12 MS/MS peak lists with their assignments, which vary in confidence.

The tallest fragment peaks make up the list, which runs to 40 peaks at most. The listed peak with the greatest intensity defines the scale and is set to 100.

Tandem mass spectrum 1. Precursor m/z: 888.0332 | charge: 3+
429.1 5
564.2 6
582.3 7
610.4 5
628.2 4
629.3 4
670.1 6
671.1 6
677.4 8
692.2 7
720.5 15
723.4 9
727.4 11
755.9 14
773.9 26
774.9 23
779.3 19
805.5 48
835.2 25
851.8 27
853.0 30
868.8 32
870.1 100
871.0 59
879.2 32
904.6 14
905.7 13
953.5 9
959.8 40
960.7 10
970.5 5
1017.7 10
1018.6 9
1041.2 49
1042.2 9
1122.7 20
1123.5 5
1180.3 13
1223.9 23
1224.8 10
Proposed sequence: N(deam)TSDYYYEDAGSNQYYVTQHDK
Estimated confidence: 35%
Alternative assignments: NTSDYYYEDAGSN(deam)QYYVTQHDK, probability 30%; NTSDYYYEDAGSNQ(deam)YYVTQHDK, probability 15%
Same sequence; the site is what is uncertain.
Assignments (best match):
429.1 5 unassigned
564.2 6 b5-H2O
582.3 7 b5
610.4 5 y5-H2O
628.2 4 y5
629.3 4 unassigned
670.1 6 unassigned
671.1 6 unassigned
677.4 8 unassigned
692.2 7 y11²⁺
720.5 15 y12²⁺
723.4 9 unassigned
727.4 11 y6
755.9 14 y13²⁺
773.9 26 unassigned
774.9 23 unassigned
779.3 19 unassigned
805.5 48 b14²⁺
835.2 25 unassigned
851.8 27 unassigned
853.0 30 unassigned
868.8 32 y15-H2O²⁺
870.1 100 unassigned
871.0 59 unassigned
879.2 32 unassigned
904.6 14 unassigned
905.7 13 unassigned
953.5 9 unassigned
959.8 40 y16²⁺
960.7 10 unassigned
970.5 5 unassigned
1017.7 10 unassigned
1018.6 9 unassigned
1041.2 49 y17²⁺
1042.2 9 unassigned
1122.7 20 y18²⁺
1123.5 5 b19-H2O²⁺
1180.3 13 y19²⁺
1223.9 23 y20²⁺
1224.8 10 unassigned

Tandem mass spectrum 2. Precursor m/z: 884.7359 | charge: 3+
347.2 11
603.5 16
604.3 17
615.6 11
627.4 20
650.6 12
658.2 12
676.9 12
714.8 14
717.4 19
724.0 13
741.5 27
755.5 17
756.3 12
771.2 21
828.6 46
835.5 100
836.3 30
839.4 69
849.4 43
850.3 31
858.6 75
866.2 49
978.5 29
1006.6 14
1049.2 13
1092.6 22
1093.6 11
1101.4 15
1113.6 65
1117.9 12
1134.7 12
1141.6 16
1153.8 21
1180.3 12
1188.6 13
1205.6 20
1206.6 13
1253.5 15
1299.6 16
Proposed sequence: RTDEGGEAEFIFGTYNM(ox)IDAAAEK with an M+1 precursor
Estimated confidence: 90%
Assignments:
347.2 11 y3
603.5 16 b11²⁺
604.3 17 y6
615.6 11 unassigned
627.4 20 unassigned
650.6 12 y12²⁺
658.2 12 unassigned
676.9 12 b12²⁺
714.8 14 y13-H2O²⁺
717.4 19 y7
724.0 13 y13²⁺
741.5 27 unassigned
755.5 17 unassigned
756.3 12 unassigned
771.2 21 unassigned
828.6 46 b15-H2O²⁺
835.5 100 unassigned
836.3 30 unassigned
839.4 69 unassigned
849.4 43 unassigned
850.3 31 unassigned
858.6 75 unassigned
866.2 49 unassigned
978.5 29 y9
1006.6 14 unassigned
1049.2 13 unassigned
1092.6 22 b10
1093.6 11 b10 M+1
1101.4 15 unassigned
1113.6 65 unassigned
1117.9 12 b20²⁺
1134.7 12 unassigned
1141.6 16 y10
1153.8 21 unassigned
1180.3 12 unassigned
1188.6 13 unassigned
1205.6 20 b11
1206.6 13 b11 M+1
1253.5 15 b23²⁺
1299.6 16 y12

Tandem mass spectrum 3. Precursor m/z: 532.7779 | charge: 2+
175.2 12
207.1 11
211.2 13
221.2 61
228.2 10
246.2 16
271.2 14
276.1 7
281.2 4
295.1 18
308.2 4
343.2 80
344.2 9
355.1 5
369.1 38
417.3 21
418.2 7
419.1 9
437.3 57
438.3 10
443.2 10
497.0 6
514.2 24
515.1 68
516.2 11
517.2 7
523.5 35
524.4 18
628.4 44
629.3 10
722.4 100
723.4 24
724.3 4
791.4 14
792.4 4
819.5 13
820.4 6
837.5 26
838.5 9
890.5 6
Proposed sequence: ARN(deam)GLDYVR
Estimated confidence: 98%
Assignments:
175.2 12 y1
207.1 11 unassigned
211.2 13 b2-NH3
221.2 61 unassigned
228.2 10 b2
246.2 16 unassigned
271.2 14 unassigned
276.1 7 unassigned
281.2 4 unassigned
295.1 18 unassigned
308.2 4 unassigned
343.2 80 b3
344.2 9 unassigned
355.1 5 unassigned
369.1 38 unassigned
417.3 21 unassigned
418.2 7 unassigned
419.1 9 unassigned
437.3 57 y3
438.3 10 y3 M+1
443.2 10 unassigned
497.0 6 unassigned
514.2 24 unassigned
515.1 68 unassigned
516.2 11 unassigned
517.2 7 unassigned
523.5 35 parent-H2O²⁺
524.4 18 unassigned
628.4 44 b6
629.3 10 b6 M+1
722.4 100 y6
723.4 24 y6 M+1
724.3 4 unassigned
791.4 14 b7
792.4 4 b7 M+1
819.5 13 y7-H2O
820.4 6 unassigned
837.5 26 y7
838.5 9 y7 M+1
890.5 6 b8

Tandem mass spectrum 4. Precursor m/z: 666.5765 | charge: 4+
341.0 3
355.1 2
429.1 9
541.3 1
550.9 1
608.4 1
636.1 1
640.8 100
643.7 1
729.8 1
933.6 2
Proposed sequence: no confident match

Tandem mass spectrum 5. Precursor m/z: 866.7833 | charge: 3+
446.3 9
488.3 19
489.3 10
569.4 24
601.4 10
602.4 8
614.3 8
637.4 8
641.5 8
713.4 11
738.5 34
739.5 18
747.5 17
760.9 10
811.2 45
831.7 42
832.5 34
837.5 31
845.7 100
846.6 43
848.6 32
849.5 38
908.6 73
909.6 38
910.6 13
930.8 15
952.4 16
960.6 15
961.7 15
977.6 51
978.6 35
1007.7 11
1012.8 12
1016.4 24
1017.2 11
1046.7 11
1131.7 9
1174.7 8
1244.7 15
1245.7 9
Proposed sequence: YPITQN(deam)LFPLEC(cam)NVAVYESVLK
Estimated confidence: 65%
Alternative assignments: YPITQ(deam)NLFPLEC(cam)NVAVYESVLK, probability 20%; YPITQNLFPLEC(cam)NVAVYESVLK with an M+1 precursor, probability 5%
The 1 Da shift has two readings: isotope or deamidation.
Assignments (best match):
446.3 9 y4
488.3 19 unassigned
489.3 10 unassigned
569.4 24 unassigned
601.4 10 unassigned
602.4 8 unassigned
614.3 8 unassigned
637.4 8 unassigned
641.5 8 y11²⁺
713.4 11 unassigned
738.5 34 y6
739.5 18 unassigned
747.5 17 unassigned
760.9 10 unassigned
811.2 45 y14²⁺
831.7 42 unassigned
832.5 34 unassigned
837.5 31 y7
845.7 100 b14²⁺
846.6 43 unassigned
848.6 32 unassigned
849.5 38 unassigned
908.6 73 y8
909.6 38 y8 M+1
910.6 13 unassigned
930.8 15 unassigned
952.4 16 unassigned
960.6 15 b8-H2O
961.7 15 unassigned
977.6 51 unassigned
978.6 35 unassigned
1007.7 11 y9
1012.8 12 b17²⁺
1016.4 24 unassigned
1017.2 11 unassigned
1046.7 11 unassigned
1131.7 9 unassigned
1174.7 8 unassigned
1244.7 15 unassigned
1245.7 9 unassigned

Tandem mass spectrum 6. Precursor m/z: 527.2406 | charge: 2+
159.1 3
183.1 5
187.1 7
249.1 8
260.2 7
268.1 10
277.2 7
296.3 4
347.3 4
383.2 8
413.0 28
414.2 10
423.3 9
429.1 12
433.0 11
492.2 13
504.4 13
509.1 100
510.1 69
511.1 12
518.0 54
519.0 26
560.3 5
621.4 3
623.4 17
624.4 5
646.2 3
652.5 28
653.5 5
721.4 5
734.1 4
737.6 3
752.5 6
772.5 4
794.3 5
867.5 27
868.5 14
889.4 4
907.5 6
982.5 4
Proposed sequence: AN(deam)DEEAYIK
Estimated confidence: 99%
Assignments:
159.1 3 a2
183.1 5 unassigned
187.1 7 b2
249.1 8 unassigned
260.2 7 y2
268.1 10 unassigned
277.2 7 unassigned
296.3 4 unassigned
347.3 4 unassigned
383.2 8 unassigned
413.0 28 b4-H2O
414.2 10 unassigned
423.3 9 y3
429.1 12 unassigned
433.0 11 unassigned
492.2 13 y8²⁺
504.4 13 unassigned
509.1 100 unassigned
510.1 69 unassigned
511.1 12 unassigned
518.0 54 parent-H2O²⁺
519.0 26 unassigned
560.3 5 b5
621.4 3 unassigned
623.4 17 y5
624.4 5 y5 M+1
646.2 3 unassigned
652.5 28 unassigned
653.5 5 unassigned
721.4 5 unassigned
734.1 4 unassigned
737.6 3 unassigned
752.5 6 y6
772.5 4 unassigned
794.3 5 b7
867.5 27 y7
868.5 14 y7 M+1
889.4 4 b8-H2O
907.5 6 b8
982.5 4 y8

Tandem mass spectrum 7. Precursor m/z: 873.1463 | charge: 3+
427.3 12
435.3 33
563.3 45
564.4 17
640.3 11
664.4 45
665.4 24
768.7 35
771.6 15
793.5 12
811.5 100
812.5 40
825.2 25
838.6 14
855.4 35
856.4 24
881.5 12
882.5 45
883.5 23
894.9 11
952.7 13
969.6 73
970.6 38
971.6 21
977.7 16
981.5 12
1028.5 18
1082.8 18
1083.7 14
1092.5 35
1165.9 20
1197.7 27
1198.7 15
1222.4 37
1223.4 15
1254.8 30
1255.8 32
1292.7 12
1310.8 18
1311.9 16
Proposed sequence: AELIKPIQN(deam)GEIIDISAFTQFLR
Estimated confidence: 85%
Alternative assignments: AELIKPIQ(deam)NGEIIDISAFTQFLR, probability 10%
Same sequence; the site is what is uncertain.
Assignments (best match):
427.3 12 b4
435.3 33 y3
563.3 45 y4
564.4 17 y4 M+1
640.3 11 unassigned
664.4 45 y5
665.4 24 y5 M+1
768.7 35 b14²⁺
771.6 15 unassigned
793.5 12 y6-H2O
811.5 100 y6
812.5 40 y6 M+1
825.2 25 b15²⁺
838.6 14 unassigned
855.4 35 unassigned
856.4 24 unassigned
881.5 12 unassigned
882.5 45 y7
883.5 23 y7 M+1
894.9 11 unassigned
952.7 13 unassigned
969.6 73 y8
970.6 38 y8 M+1
971.6 21 unassigned
977.7 16 b18²⁺
981.5 12 unassigned
1028.5 18 b19²⁺
1082.8 18 y9
1083.7 14 y9 M+1
1092.5 35 b20²⁺
1165.9 20 b21²⁺
1197.7 27 y10
1198.7 15 y10 M+1
1222.4 37 b22²⁺
1223.4 15 unassigned
1254.8 30 unassigned
1255.8 32 unassigned
1292.7 12 y11-H2O
1310.8 18 y11
1311.9 16 y11 M+1

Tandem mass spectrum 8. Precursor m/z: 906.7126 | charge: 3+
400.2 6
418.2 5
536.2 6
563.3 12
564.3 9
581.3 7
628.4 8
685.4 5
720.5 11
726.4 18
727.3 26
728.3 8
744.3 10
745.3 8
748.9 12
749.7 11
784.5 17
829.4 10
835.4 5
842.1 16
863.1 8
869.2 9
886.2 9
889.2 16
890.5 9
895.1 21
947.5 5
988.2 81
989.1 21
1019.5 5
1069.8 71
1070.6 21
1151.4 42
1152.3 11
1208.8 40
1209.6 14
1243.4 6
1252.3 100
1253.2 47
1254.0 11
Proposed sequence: NTSDYYYEDAGSNQYYVTQH(cam)DK
Estimated confidence: 35%
Alternative assignments: NTSDYYYEDAGSNQYYVTQHD(cam)K, probability 30%
Same sequence; the site is what is uncertain.
Assignments (best match):
400.2 6 b4-H2O
418.2 5 b4
536.2 6 unassigned
563.3 12 b5-H2O
564.3 9 unassigned
581.3 7 b5
628.4 8 unassigned
685.4 5 y5
720.5 11 y11²⁺
726.4 18 b6-H2O
727.3 26 b6-NH3
728.3 8 b6-NH3 M+1
744.3 10 b6
745.3 8 unassigned
748.9 12 y12²⁺
749.7 11 unassigned
784.5 17 y6 or y13²⁺
829.4 10 unassigned
835.4 5 y20³⁺
842.1 16 y14²⁺
863.1 8 unassigned
869.2 9 unassigned
886.2 9 b15²⁺
889.2 16 unassigned
890.5 9 b7-NH3
895.1 21 unassigned
947.5 5 y7
988.2 81 y16²⁺
989.1 21 unassigned
1019.5 5 b8-NH3
1069.8 71 y17²⁺
1070.6 21 unassigned
1151.4 42 b9 or y18²⁺
1152.3 11 unassigned
1208.8 40 y19²⁺
1209.6 14 unassigned
1243.4 6 unassigned
1252.3 100 y20²⁺
1253.2 47 unassigned
1254.0 11 unassigned

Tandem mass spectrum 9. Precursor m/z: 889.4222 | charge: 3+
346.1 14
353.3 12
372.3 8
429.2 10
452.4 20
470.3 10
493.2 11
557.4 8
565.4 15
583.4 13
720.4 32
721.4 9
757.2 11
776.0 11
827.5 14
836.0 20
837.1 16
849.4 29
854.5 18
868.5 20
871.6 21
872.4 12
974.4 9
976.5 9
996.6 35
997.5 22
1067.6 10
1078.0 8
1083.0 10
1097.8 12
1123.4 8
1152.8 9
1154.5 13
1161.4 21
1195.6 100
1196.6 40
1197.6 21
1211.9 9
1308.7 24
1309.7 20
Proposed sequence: YIH(cam)LNELLTNDESAFENLM(ox)GNR
Estimated confidence: 30%
Alternative assignments: YIHLNE(cam)LLTNDESAFENLM(ox)GNR, probability 20%; YIHLNELLTNDE(cam)SAFENLM(ox)GNR, probability 10%; YIHLNELLTND(cam)ESAFENLM(ox)GNR, probability 10%
Same sequence; the site is what is uncertain.
Assignments (best match):
346.1 14 y3
353.3 12 unassigned
372.3 8 unassigned
429.2 10 unassigned
452.4 20 unassigned
470.3 10 unassigned
493.2 11 y4
557.4 8 unassigned
565.4 15 unassigned
583.4 13 unassigned
720.4 32 y6
721.4 9 y6 M+1
757.2 11 b12²⁺ or y13²⁺
776.0 11 unassigned
827.5 14 b6
836.0 20 b14²⁺
837.1 16 unassigned
849.4 29 y7
854.5 18 unassigned
868.5 20 unassigned
871.6 21 unassigned
872.4 12 unassigned
974.4 9 b16²⁺
976.5 9 unassigned
996.6 35 y8
997.5 22 y8 M+1
1067.6 10 y9
1078.0 8 unassigned
1083.0 10 unassigned
1097.8 12 unassigned
1123.4 8 unassigned
1152.8 9 unassigned
1154.5 13 y10
1161.4 21 b19²⁺
1195.6 100 y20²⁺
1196.6 40 unassigned
1197.6 21 unassigned
1211.9 9 unassigned
1308.7 24 unassigned
1309.7 20 unassigned

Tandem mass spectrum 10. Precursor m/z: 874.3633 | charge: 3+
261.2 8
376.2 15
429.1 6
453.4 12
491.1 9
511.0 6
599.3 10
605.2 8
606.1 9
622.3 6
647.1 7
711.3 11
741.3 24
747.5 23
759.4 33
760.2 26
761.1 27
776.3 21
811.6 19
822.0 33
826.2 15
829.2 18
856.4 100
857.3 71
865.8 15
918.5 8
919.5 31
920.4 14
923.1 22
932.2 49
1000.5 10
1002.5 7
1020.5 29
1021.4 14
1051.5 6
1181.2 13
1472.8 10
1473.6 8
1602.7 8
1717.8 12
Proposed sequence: YDEITHPPSTTDDEN(deam)GDKNDN(deam)GGK
Estimated confidence: 60%
Alternative assignments: YDEITHPPSTTDDENGDKN(deam)DN(deam)GGK, probability 25%
Same sequence; the site is what is uncertain.
Assignments (best match):
261.2 8 unassigned
376.2 15 y4
429.1 6 b7²⁺
453.4 12 y9²⁺
491.1 9 y5
511.0 6 y10²⁺
599.3 10 unassigned
605.2 8 y6
606.1 9 unassigned
622.3 6 b5
647.1 7 unassigned
711.3 11 b19³⁺
741.3 24 unassigned
747.5 23 unassigned
759.4 33 b6
760.2 26 unassigned
761.1 27 unassigned
776.3 21 unassigned
811.6 19 unassigned
822.0 33 unassigned
826.2 15 unassigned
829.2 18 unassigned
856.4 100 b7
857.3 71 b7 M+1
865.8 15 unassigned
918.5 8 unassigned
919.5 31 unassigned
920.4 14 unassigned
923.1 22 y18-H2O²⁺
932.2 49 y18²⁺
1000.5 10 unassigned
1002.5 7 y10-H2O
1020.5 29 y10
1021.4 14 y10 M+1
1051.5 6 unassigned
1181.2 13 b21²⁺
1472.8 10 b13
1473.6 8 b13 M+1
1602.7 8 unassigned
1717.8 12 unassigned

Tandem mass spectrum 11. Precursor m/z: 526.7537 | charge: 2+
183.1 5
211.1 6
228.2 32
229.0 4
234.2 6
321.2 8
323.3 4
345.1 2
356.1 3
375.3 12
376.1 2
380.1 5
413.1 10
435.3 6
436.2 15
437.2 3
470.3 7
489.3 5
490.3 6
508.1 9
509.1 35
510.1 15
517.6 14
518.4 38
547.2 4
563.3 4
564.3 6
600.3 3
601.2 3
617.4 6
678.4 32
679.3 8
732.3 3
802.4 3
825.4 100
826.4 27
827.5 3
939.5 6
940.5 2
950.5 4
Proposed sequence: LNFNQN(deam)SSK
Estimated confidence: 75%
Alternative assignments: LNFNQ(deam)NSSK, probability 10%; LNFN(deam)QNSSK, probability 10%
Same sequence; the site is what is uncertain.
Assignments (best match):
183.1 5 unassigned
211.1 6 b2-NH3
228.2 32 b2
229.0 4 unassigned
234.2 6 y2
321.2 8 y3
323.3 4 unassigned
345.1 2 unassigned
356.1 3 unassigned
375.3 12 b3
376.1 2 b3 M+1
380.1 5 unassigned
413.1 10 y7²⁺
435.3 6 unassigned
436.2 15 y4
437.2 3 y4 M+1
470.3 7 y8²⁺
489.3 5 b4
490.3 6 unassigned
508.1 9 unassigned
509.1 35 unassigned
510.1 15 unassigned
517.6 14 parent-H2O²⁺
518.4 38 unassigned
547.2 4 unassigned
563.3 4 unassigned
564.3 6 y5
600.3 3 b5-NH3
601.2 3 unassigned
617.4 6 b5
678.4 32 y6
679.3 8 y6 M+1
732.3 3 b6
802.4 3 b7-NH3
825.4 100 y7
826.4 27 y7 M+1
827.5 3 unassigned
939.5 6 y8
940.5 2 y8 M+1
950.5 4 unassigned

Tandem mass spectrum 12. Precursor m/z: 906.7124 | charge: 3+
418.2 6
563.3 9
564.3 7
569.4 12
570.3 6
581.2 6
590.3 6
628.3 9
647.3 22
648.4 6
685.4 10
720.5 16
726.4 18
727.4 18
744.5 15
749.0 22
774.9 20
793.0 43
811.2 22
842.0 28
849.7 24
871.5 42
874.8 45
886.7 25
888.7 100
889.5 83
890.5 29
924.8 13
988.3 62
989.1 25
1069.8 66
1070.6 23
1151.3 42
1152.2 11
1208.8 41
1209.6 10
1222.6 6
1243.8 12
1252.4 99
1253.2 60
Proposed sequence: unidentified

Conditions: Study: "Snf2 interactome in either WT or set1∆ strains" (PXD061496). Source organism: Saccharomyces cerevisiae. The study asks whether the histone H3K4 methyltransferase complex SET1C/COMPASS interacts with and methylates the SWI/SNF remodeler subunit Snf2 in vivo. GFP-tagged Snf2 was affinity-purified with GFP nanobodies from wild-type and set1 deletion yeast strains (three biological replicates each, plus untagged controls), and co-purifying proteins and modifications were identified by LC-MS/MS. The sample was digested using trypsin. Measured on Orbitrap Fusion. Fragment m/z values are accurate only to about 0.5.